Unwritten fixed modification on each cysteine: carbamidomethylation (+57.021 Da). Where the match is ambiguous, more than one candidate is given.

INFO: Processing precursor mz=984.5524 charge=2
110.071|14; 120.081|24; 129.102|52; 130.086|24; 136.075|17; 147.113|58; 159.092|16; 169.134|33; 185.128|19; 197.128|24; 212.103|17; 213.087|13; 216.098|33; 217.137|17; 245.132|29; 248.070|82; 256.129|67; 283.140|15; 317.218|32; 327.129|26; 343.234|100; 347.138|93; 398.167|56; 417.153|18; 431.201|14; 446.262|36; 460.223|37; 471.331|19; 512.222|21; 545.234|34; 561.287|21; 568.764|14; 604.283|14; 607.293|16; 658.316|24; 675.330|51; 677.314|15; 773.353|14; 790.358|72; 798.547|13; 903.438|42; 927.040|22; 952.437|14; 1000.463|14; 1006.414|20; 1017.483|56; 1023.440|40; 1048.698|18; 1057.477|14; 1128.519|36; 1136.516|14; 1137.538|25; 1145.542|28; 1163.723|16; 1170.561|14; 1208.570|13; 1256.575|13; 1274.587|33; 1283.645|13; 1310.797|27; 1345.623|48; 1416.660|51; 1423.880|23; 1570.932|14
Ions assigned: y1 at 147.113 | y3 at 343.234 | y4 at 471.331 | y7 at 798.547 | y9 at 1048.698 | y10 at 1163.723 | y11 at 1310.797 | y12 at 1423.880 | y13 at 1570.932 | y16++ at 927.040 | b2 at 213.087 | b3 at 327.129 | b4 at 398.167 | b5 at 545.234 | b6 at 658.316 | b9 at 1057.477 | b10 at 1170.561 | b11 at 1283.645 | y1-H2O at 129.102 | y1-NH3 at 130.086 | internal-PNA at 283.140 | Imm-H at 110.071 | Imm-F at 120.081
Call: DPNAFLFDHLLTLKPVK [confident]
Modifications: none
Chemical formula: C94H146N22O24
Calculated monoisotopic mass: 1967.0880 Da
Matched intensity: 33%
Bonds covered: 14 of 16
Organism: Mus musculus
Order taken from the database: T12-L13, P15-V16

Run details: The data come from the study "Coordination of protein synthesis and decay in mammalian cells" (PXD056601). Sample from Mus musculus. Proteins were digested with trypsin. The measurements used Orbitrap Exploris 480 as the mass spectrometer and HCD for fragmentation.